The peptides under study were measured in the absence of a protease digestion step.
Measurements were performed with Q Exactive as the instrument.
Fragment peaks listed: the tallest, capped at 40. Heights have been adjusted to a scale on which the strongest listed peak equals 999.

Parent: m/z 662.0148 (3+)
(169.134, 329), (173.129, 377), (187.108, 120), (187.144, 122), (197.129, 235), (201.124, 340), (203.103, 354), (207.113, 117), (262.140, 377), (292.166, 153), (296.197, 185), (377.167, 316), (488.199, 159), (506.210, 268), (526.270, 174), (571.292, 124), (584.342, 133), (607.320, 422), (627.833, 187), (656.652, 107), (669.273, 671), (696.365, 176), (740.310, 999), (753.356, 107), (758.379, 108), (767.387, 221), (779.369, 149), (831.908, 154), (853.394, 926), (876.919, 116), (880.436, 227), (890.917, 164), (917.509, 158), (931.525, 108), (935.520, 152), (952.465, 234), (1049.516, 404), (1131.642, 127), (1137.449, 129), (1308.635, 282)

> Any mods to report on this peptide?
No reportable modification.

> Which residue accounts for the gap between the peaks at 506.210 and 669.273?
Between the peaks lies a gap of 163.063, matching tyrosine (Y), for which the residue mass is 163.063.

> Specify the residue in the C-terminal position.
Residue: lysine (K).

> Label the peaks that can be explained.
y2: 262.14
y3: 377.17
y4: 506.21
y5: 669.27
y6: 740.31
y7: 853.39
y8: 952.47
y9: 1049.52
y12: 1308.64
b2: 201.12
b9: 935.52
b11: 1131.64
y4-H2O: 488.20
b3-H2O: 296.20
b9-H2O: 917.51
a2: 173.13
int PV-CO: 169.13
int PV: 197.13
int TT: 203.10
int YK: 292.17

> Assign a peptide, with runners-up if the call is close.
VTIAYKGTTPVIAYEDDK - near certain, 99%

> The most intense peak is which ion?
That peak, m/z 740.310, is y6: the last 6 residues (AYEDDK), charge 1+.

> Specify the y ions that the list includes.
y2, y3, y4, y5, y6, y7, y8, y9 and y12.